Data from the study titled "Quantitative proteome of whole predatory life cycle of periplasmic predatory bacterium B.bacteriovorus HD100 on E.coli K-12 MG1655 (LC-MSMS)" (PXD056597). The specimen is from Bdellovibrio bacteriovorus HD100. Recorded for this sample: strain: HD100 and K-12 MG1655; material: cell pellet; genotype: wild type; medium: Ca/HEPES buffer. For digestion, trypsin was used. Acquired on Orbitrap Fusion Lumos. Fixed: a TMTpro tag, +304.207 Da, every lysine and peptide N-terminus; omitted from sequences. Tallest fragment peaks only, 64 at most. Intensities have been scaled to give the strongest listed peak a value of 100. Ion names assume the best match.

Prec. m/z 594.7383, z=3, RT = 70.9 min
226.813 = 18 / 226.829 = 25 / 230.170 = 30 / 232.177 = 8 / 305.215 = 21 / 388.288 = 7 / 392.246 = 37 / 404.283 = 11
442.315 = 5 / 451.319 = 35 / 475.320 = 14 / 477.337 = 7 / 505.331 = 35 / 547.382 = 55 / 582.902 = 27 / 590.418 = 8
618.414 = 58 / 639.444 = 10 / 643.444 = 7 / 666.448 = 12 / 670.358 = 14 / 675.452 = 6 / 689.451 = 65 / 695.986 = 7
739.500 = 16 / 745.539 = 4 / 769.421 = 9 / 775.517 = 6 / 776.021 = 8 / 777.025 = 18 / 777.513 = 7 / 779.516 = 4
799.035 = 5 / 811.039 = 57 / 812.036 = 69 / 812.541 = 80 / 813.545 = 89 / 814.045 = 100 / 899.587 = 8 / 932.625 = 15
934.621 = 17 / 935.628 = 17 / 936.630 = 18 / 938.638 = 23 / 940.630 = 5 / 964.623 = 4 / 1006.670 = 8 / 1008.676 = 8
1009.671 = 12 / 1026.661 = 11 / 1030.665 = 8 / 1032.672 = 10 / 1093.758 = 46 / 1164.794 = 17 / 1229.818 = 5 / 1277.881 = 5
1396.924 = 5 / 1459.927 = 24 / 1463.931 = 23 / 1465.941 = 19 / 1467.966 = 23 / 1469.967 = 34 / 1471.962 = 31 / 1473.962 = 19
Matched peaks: 451.319 = y1, 442.315 = y2²⁺, 1093.758 = y4, 547.382 = y4²⁺, 1164.794 = y5, 582.902 = y5²⁺, 1277.881 = y6, 639.444 = y6²⁺, 695.986 = y7²⁺, 392.246 = b1, 505.331 = b2, 618.414 = b3, 689.451 = b4, 899.587 = b6, 666.448 = b7²⁺, 477.337 = a2, 590.418 = a3, 643.444 = internal-PLK, 305.215 = cleaved tag
Top candidate: SLLAPLKK (confidence 99%)
Modifications: only the fixed ones | Molecular formula: C65[13C]21H151N13[15N]6O19 | Matched intensity: 33% | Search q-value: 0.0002 | From protein: Large ribosomal subunit protein uL2 (rplB, Q6MJ17) | Location: 32-39 | Taxon: Bdellovibrio bacteriovorus | Observed mass: 1781.193 Da